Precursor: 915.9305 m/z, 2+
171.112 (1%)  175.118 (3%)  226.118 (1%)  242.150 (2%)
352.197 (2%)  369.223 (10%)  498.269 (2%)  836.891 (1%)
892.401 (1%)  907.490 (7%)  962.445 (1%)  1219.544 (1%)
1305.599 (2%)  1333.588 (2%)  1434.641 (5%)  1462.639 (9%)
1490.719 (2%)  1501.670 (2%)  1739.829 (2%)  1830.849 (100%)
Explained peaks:
| m/z | ion |
|---|---|
| 175.118 | y1 |
| 369.223 | y3 |
| 498.269 | y4 |
| 171.112 | b2 |
| 242.150 | b3 |
| 1333.588 | b13 |
| 1462.639 | b14 |
| 352.197 | y3-NH3 |
| 1305.599 | a13 |
| 1434.641 | a14 |
| 1830.849 | p |
ID: VAAAPQVWAGC[+57.0215]AEEPPR, carrying a sodium ion in place of a proton (+21.982 Da) at an undetermined site (40%)

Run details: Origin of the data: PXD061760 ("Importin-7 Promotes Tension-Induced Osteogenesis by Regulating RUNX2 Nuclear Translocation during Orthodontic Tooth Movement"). Sample: Rattus norvegicus. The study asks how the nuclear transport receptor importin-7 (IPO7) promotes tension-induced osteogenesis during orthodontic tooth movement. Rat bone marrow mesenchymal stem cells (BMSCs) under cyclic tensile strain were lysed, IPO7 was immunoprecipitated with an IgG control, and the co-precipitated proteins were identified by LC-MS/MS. The sample: material: bone marrow mesenchymal stem cells (lysate); pull-down: IgG control; extract: immunoprecipitate. Digested with trypsin. Measured on Q Exactive. Peaks come from MaxQuant's processed lists, in which most multiply charged fragments are given as 1+.